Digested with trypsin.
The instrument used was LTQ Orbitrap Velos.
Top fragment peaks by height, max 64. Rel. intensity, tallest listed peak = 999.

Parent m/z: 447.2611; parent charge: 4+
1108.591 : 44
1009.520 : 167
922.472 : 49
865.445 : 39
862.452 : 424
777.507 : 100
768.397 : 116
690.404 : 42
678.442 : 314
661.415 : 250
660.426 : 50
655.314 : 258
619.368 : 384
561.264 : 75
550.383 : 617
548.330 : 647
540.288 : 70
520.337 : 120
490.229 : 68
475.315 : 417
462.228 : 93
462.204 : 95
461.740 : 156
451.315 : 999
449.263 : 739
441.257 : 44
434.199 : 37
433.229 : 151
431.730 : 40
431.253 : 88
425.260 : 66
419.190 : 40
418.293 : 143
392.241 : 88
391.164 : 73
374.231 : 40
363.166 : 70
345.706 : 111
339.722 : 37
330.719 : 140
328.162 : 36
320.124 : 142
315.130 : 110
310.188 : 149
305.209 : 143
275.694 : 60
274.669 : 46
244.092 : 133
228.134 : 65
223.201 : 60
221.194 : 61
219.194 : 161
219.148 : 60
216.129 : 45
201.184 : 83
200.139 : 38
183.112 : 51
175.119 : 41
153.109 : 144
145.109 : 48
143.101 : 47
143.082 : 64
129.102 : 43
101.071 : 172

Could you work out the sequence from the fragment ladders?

The precursor is at m/z 447.2611, its charge is 4+, and its neutral mass is 1785.015 Da.

Beginning at water plus a proton (19.018), read the y ions from the C-terminus:
y1 451.315: +432.297 = K(+304.21)
y2 550.383: +99.068 = V
y3 678.442: +128.059 = Q
y4 777.507: +99.065 = V
Mass difference, last y ion to MH+: 1008.52 = a gap, not read here

Beginning at a proton (1.007), read the b ions from the N-terminus:
b1 392.241: +391.234 = S with the terminal +304.21
b2 449.263: +57.022 = G
b3 548.330: +99.067 = V
b4 619.368: +71.038 = A
b5 690.404: +71.036 = A
b7 862.452: +172.048 = a gap consistent with D + G
b8 1009.520: +147.068 = F
b9 1108.591: +99.071 = V
What is left from the last b ion to MH+ less water: 659.42 = a gap, not read here

From these steps alone: [iTRAQ8plex]-SGVAA<172.048>FVQVK[iTRAQ8plex].

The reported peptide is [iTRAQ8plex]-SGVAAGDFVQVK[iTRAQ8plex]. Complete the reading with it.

Gap 172.048 -> GD (172.048)
Whole peptide: calculated 1785.025 Da, measured 1785.015.

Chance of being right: 99%
Fragment assignments: 101.071 imm(Q), 143.082 int AA, 200.139 int VQ-CO, 228.134 int VQ, 244.092 int AGD, 275.694 y2++, 305.209 cleaved tag, 315.130 int AAGD, 320.124 int GDF, 339.722 y3++, 392.241 b1, 419.190 int GDFV, 431.253 b2-H2O, 449.263 b2, 451.315 y1, 490.229 int DFVQ, 520.337 a3, 548.330 b3, 550.383 y2, 619.368 b4, 660.426 y3-H2O, 661.415 y3-NH3, 678.442 y3, 690.404 b5, 777.507 y4, 862.452 b7, 1009.520 b8, 1108.591 b9